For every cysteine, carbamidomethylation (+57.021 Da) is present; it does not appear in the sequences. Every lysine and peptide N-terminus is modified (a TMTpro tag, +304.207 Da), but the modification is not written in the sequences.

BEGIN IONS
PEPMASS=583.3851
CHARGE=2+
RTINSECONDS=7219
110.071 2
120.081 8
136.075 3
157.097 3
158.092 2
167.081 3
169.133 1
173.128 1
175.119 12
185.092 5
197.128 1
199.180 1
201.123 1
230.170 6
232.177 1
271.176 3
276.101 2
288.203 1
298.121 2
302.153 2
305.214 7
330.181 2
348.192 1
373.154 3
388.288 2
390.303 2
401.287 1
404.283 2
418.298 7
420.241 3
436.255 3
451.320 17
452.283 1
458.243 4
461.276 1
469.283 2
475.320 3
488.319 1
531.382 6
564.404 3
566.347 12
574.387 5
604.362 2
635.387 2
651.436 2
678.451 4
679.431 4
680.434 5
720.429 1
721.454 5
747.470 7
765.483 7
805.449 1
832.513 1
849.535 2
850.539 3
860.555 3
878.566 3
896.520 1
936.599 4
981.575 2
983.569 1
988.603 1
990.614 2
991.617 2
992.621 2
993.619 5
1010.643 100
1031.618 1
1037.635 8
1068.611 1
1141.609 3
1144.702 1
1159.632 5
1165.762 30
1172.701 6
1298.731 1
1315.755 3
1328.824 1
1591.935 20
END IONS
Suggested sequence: LIFSLLR
Estimated confidence: likely
Other possibilities: ILFSLLR - unlikely
These differ only by I and L, which have the same mass.
Neutral mass: 1164.756 Da
Fragment assignments (top candidate):
- F immonium, 120.081
- y(1)-NH3, 158.092
- y(1), 175.119
- y(2)-NH3, 271.176
- y(2), 288.203
- tag ion, 305.214
- a(1), 390.303
- y(3), 401.287
- b(1), 418.298
- y(4), 488.319
- b(2), 531.382
- y(5), 635.387
- b(3), 678.451
- b(4)-H2O, 747.470
- b(4), 765.483
- b(5)-H2O, 860.555
- b(5), 878.566
- precursor, 1165.762

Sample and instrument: Species of origin: Mus musculus. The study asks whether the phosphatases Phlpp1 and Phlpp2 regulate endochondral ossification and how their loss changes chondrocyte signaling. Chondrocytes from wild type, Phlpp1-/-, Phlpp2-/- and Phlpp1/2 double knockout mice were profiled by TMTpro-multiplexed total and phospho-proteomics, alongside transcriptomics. Recorded for this sample: material: chondrocytes; extract: total protein (unenriched); fraction: 11. Peptides were produced with trypsin as the protease. What were the spectra measured on? Orbitrap Fusion Lumos.